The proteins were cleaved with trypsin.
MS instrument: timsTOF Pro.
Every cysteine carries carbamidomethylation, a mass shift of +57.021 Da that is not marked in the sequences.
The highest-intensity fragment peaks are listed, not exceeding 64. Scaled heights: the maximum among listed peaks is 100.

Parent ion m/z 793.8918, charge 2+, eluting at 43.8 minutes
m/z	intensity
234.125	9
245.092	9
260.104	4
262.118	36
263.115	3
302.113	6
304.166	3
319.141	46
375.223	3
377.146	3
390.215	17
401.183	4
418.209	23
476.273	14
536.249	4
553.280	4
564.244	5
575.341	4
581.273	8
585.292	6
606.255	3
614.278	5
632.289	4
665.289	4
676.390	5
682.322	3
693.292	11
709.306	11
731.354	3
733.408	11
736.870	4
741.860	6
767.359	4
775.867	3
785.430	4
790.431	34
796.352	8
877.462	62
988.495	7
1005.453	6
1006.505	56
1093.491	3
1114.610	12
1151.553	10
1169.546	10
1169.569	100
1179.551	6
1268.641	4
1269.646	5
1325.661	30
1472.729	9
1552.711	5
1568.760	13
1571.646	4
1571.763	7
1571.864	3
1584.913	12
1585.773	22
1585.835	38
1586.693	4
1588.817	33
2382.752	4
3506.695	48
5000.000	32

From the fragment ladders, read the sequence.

Neutral mass 1585.769 Da (precursor m/z 793.8918, 2+).

y ladder, read from the C-terminal end, beginning with water plus a proton (19.018):
y ion 375.223: +356.205 = an unassigned stretch
y ion 476.273: +101.050 = T
y ion 575.341: +99.068 = V
y ion 676.390: +101.049 = T
y ion 733.408: +57.018 = G
y ion 790.431: +57.023 = G
y ion 877.462: +87.031 = S
y ion 1006.505: +129.043 = E
y ion 1169.569: +163.064 = Y
y ion 1268.641: +99.072 = V
y ion 1325.661: +57.020 = G
y ion 1472.729: +147.068 = F
Step from the final y ion to the whole peptide (MH+): 114.05 = N

b ladder, read from the N-terminal end, beginning with a proton (1.007):
b2 262.118: +261.111 = a gap that fits F + N (order open)
b3 319.141: +57.023 = G
b4 418.209: +99.068 = V
b5 581.273: +163.064 = Y

Together the steps give NFGVYESGGTVT<356.205>, with each open stretch written as its mass.

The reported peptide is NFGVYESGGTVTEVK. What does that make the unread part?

356.205 = EVK (calculated 356.206)
Total: 1585.762 Da calculated, 1585.769 Da from the precursor.

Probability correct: 99%
Annotated peaks:
y3	375.22
y4	476.27
y5	575.34
y6	676.39
y7	733.41
y8	790.43
y9	877.46
y10	1006.51
y11	1169.57
y11^2	585.29
y12	1268.64
y13	1325.66
y14	1472.73
y14^2	736.87
b2	262.12
b3	319.14
b4	418.21
b5	581.27
y10-H2O	988.50
y11-H2O	1151.55
b2-NH3	245.09
b3-NH3	302.11
b4-NH3	401.18
b5-NH3	564.24
b6-NH3	693.29
b11-H2O	1093.49
a2	234.13
a4	390.22
a5	553.28
int FGV	304.17
y12+i	1269.65